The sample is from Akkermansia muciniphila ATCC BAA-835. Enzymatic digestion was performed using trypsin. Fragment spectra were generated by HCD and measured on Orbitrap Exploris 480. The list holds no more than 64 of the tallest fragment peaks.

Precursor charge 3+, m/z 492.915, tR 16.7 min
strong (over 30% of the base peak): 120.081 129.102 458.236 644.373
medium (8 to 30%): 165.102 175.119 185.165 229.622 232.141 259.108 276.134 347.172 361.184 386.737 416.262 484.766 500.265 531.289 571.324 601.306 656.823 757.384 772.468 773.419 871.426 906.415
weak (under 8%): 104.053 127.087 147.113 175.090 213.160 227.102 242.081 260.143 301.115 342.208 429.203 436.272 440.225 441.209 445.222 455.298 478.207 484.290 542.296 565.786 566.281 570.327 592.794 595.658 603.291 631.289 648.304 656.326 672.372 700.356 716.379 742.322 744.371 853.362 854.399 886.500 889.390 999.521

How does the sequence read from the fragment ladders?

The precursor at m/z 492.915 with charge 3+ has a neutral mass of 1475.723 Da.

y series, reading in from the C-terminus, initial value water plus a proton (19.018):
y1 175.119: +156.101 = R
y2 232.141: +57.022 = G
y3 361.184: +129.043 = E
y4 458.236: +97.052 = P
y5 571.324: +113.088 = L/I
y6 700.356: +129.032 = E
y7 757.384: +57.028 = G
y8 871.426: +114.042 = N
y9 999.521: +128.095 = K
Step from the last y ion to MH+: 477.21 = residues left unassigned

b ions in order from the N-terminus, measured from a proton (1.007):
b2 276.134: +275.127 = a gap that fits F + Q, or K + M(+15.99) (order open)
b3 347.172: +71.038 = A
b4 478.207: +131.035 = M
b 906.415: +428.208 = residues left unassigned

These singly charged ions give only part of the sequence: (275.127 Da)AMKNGELPEGR. Any L could be I.

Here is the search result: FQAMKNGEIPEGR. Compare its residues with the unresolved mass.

- FQ: calculated 275.127, observed 275.127
The whole peptide comes to 1475.719 Da, against 1475.723 measured.

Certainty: 0.99
What each peak is:
- y1, 175.119
- y2, 232.141
- y3, 361.184
- y4, 458.236
- y4 2+, 229.622
- y5, 571.324
- y6, 700.356
- y7, 757.384
- y8, 871.426
- y9, 999.521
- y9 2+, 500.265
- y10 2+, 565.786
- y11 2+, 601.306
- b2, 276.134
- b3, 347.172
- b4, 478.207
- b8, 906.415
- y4-H2O, 440.225
- y4-NH3, 441.209
- y8-NH3, 854.399
- y11-NH3 2+, 592.794
- y12-H2O 2+, 656.326
- y12-NH3 2+, 656.823
- b2-NH3, 259.108
- b8-NH3, 889.390
- int(PE), 227.102
- int(MK), 260.143
- int(NGE), 301.115
- int(AMKN), 445.222
- immonium M, 104.053
- immonium F, 120.081
Probably co-isolated: VLELQAQGK, 2+, precursor 493.29. Ions: y1 147.113, b2 213.160, y5 531.289, y6 644.373, y7 773.419, y8 886.500